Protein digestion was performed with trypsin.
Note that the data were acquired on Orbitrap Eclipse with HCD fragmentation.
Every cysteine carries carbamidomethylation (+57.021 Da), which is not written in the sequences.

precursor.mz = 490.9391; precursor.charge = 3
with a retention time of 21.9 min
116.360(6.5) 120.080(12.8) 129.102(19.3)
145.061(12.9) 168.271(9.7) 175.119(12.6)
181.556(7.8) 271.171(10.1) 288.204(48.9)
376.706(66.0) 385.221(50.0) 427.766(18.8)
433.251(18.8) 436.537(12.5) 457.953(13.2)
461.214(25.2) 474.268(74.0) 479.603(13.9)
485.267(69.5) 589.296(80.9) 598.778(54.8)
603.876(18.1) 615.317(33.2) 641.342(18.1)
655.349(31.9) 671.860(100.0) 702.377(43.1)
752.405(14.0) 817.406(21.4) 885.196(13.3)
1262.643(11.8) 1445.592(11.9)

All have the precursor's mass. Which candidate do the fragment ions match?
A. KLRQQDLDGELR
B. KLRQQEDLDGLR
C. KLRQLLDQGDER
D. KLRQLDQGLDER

Chosen: A (KLRQQDLDGELR). Matched b and y ions by option: 9 for A, 5 for B, 3 for C and 4 for D.

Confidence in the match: 0.99
Interpreted peaks:
175.119,y1
288.204,y2
376.706,b6-NH3++
385.221,b6++
433.251,b7-NH3++
474.268,y4
485.267,parent-NH3+++
589.296,y5
615.317,y10++
671.860,y11++
702.377,y6
752.405,b6-NH3
817.406,y7